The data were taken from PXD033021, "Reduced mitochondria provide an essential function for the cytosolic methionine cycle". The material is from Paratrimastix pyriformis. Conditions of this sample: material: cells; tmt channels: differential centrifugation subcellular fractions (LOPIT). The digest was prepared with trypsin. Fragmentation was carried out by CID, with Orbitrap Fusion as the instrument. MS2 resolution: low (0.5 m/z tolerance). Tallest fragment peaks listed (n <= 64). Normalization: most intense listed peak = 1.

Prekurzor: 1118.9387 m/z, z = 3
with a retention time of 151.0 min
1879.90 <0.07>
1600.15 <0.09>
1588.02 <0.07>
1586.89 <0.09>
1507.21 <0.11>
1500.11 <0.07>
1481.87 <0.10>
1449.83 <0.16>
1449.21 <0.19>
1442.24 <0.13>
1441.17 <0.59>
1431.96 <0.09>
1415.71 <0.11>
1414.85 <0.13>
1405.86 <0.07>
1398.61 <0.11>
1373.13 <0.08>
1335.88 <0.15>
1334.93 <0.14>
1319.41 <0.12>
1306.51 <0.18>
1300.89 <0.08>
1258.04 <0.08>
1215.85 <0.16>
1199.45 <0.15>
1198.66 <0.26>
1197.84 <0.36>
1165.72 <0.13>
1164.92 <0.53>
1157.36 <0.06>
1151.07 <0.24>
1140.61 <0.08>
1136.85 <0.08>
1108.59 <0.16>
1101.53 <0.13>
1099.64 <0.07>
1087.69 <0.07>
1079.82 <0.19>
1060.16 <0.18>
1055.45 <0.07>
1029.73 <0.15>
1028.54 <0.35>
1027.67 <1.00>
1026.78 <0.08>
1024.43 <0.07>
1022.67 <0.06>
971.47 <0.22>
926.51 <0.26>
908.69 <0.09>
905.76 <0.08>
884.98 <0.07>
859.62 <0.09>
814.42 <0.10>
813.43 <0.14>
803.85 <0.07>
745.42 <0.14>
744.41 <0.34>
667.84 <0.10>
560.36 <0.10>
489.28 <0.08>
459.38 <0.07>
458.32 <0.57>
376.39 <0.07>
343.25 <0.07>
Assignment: [TMT6plex]-LN[Deamidated]QLNLPLYDGDYEAAHGLPADAIALK[TMT6plex] [70%] / [TMT6plex]-LNQLN[Deamidated]LPLYDGDYEAAHGLPADAIALK[TMT6plex] [20%] / [TMT6plex]-LNQ[Deamidated]LNLPLYDGDYEAAHGLPADAIALK[TMT6plex] [10%]
Localization is not certain.
Protein's organism: Paratrimastix pyriformis; Neutral mass: 3353.794 Da
Labelled peaks (first sequence):
376.39	y1
489.28	y2
560.36	y3
744.41	y5
859.62	y6
1027.67	y8
1140.61	y9
1197.84	y10
1334.93	y11
667.84	y11++
1405.86	y12
803.85	y14++
884.98	y15++
971.47	y17++
1449.21	y25++
1507.21	y26++
343.25	b1
458.32	b2
813.43	b5
926.51	b6
1136.85	b8
1414.85	b10
1586.89	b12
1079.82	b17++
1164.92	b19++
1306.51	b22++
1398.61	b24++
908.69	b6-H2O
459.38	b2 isotope
745.42	y5 isotope
1198.66	y10 isotope
1415.71	b10 isotope
1588.02	b12 isotope